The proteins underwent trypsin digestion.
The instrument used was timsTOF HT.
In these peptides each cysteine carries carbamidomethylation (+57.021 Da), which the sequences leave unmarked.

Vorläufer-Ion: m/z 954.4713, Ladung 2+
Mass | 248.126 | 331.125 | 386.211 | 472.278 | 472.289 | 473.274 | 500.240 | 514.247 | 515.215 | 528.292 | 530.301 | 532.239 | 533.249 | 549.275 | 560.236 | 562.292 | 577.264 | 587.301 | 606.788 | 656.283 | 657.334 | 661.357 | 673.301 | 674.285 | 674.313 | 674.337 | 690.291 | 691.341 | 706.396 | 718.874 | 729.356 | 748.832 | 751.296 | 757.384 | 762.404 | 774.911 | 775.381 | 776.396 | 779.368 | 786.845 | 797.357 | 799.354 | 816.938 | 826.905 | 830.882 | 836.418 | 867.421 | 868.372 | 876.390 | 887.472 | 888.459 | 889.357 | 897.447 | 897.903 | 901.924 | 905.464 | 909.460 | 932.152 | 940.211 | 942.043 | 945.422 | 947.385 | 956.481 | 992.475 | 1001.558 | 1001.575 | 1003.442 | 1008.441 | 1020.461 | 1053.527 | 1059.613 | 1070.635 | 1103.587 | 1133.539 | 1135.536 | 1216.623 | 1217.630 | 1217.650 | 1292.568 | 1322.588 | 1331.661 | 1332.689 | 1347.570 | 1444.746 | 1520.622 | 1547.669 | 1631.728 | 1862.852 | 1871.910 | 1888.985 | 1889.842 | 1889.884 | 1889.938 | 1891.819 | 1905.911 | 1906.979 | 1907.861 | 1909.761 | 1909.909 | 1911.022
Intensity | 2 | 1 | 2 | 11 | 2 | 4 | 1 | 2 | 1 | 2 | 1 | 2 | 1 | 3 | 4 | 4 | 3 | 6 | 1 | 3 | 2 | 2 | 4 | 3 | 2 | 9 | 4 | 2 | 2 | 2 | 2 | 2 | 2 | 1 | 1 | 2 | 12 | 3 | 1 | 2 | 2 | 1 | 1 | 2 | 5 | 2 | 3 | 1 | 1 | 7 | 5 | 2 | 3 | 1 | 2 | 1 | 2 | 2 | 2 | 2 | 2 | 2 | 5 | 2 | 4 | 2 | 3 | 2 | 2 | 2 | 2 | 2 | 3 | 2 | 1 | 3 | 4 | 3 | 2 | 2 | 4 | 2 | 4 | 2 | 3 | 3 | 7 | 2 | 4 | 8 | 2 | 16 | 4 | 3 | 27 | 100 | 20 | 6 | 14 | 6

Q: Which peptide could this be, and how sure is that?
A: GYENLNSELLTSDPVEK
P(correct): 0.99

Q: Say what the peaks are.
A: 472.278 (y(4)) | 560.236 (b(5)-NH3) | 577.264 (b(5)) | 587.301 (y(5)) | 657.334 (y(12)-H2O 2+) | 673.301 (b(6)-H2O) | 674.285 (b(6)-NH3) | 674.337 (y(6)) | 757.384 (y(7)-H2O) | 775.381 (y(7)) | 888.459 (y(8)) | 889.357 (b(8)-H2O) | 1001.558 (y(9)) | 1003.442 (b(9)-NH3) | 1020.461 (b(9)) | 1133.539 (b(10)) | 1217.630 (y(11)) | 1331.661 (y(12)) | 1444.746 (y(13))

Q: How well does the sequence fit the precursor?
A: From the calculated m/z, 954.4653, an error of +6.3 ppm follows.

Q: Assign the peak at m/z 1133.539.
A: It is b(10) at m/z 1133.539: the first 10 residues (GYENLNSELL), charge 1+.